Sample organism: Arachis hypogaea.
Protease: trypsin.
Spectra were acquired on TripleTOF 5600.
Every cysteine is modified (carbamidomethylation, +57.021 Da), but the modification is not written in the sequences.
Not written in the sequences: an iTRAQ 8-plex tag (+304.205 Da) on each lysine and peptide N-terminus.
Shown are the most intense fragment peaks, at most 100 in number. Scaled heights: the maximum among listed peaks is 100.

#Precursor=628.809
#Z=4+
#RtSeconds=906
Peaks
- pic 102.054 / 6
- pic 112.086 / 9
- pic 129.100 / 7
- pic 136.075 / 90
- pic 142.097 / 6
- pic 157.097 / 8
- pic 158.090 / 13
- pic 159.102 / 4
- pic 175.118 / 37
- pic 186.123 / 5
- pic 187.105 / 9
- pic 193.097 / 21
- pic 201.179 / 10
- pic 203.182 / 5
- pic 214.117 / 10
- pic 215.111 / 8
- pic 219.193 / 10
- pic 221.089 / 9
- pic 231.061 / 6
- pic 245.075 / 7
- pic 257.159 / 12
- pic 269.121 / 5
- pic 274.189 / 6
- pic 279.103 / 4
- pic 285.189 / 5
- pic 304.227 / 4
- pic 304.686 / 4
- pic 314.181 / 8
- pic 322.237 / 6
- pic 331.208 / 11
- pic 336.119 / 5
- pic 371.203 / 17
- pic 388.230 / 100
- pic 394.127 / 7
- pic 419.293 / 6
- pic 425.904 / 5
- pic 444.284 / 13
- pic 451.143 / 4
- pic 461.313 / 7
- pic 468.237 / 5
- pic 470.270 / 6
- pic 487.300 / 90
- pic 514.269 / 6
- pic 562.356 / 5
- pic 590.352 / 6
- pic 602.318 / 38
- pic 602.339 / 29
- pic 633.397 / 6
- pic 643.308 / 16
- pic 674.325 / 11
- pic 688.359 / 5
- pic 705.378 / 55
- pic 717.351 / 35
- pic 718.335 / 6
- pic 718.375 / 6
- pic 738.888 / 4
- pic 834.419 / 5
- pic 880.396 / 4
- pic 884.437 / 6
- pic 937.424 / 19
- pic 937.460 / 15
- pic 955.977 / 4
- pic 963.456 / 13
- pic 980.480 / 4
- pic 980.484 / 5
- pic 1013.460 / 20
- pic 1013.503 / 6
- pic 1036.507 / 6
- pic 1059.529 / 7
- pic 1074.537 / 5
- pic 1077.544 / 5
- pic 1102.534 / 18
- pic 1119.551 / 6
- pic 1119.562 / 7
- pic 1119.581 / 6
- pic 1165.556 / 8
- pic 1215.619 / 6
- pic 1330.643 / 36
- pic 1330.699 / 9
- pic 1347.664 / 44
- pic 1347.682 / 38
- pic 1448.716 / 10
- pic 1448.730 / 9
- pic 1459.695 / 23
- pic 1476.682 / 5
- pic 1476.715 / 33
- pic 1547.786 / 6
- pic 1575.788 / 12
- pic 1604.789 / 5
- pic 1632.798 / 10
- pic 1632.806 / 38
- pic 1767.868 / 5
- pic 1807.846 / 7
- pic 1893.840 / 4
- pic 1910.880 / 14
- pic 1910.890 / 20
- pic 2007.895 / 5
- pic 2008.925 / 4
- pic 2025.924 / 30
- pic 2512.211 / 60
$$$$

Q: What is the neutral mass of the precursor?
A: With 1.00728 as the proton mass, (m/z − 1.00728) × 4 = 2511.207 Da.

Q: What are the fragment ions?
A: y_1 (175.12) | y_2 (274.19) | y_3 (331.21) | y_4 (388.23) | y_5 (487.30) | y_6 (602.32) | y_7 (717.35) | y_9 (937.42) | y_10 (1036.51) | y_11 (1165.56) | y_16 (1807.85) | b_1 (461.31) | b_2 (590.35) | b_3 (705.38) | b_4 (834.42) | b_5 (963.46) | b_6 (1119.56) | b_8 (1347.68) | b_9 (1476.72) | b_10 (1575.79) | b_11 (1632.81) | b_13 (1910.89) | b_14 (2025.92) | b_14²⁺ (1013.46) | y_1-NH3 (158.09) | y_2-NH3 (257.16) | y_3-NH3 (314.18) | y_4-NH3 (371.20) | y_5-NH3 (470.27) | b_3-NH3 (688.36) | b_6-NH3 (1102.53) | b_7-NH3 (1215.62) | b_8-NH3 (1330.64) | b_9-NH3 (1459.70) | b_13-NH3 (1893.84) | b_14-H2O (2007.90) | b_14-NH3 (2008.93) | a_2 (562.36) | a_9 (1448.72) | a_10 (1547.79) | precursor (2512.21) | int(VG-CO) (129.10) | int(VG) (157.10) | int(GY-CO) (193.10) | int(VGG) (214.12) | int(GY) (221.09) | int(DD) (231.06) | int(ED) (245.08) | int(GYD) (336.12) | int(GYDD) (451.14) | imm E (102.05) | imm R-NH3 (112.09) | imm Y (136.08)

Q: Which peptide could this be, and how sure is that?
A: REDEERLDEVGYDDVGGVR - 99%

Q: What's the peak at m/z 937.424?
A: Ion y_9 is the peak at m/z 937.424: the last 9 residues (GYDDVGGVR), charge 1+.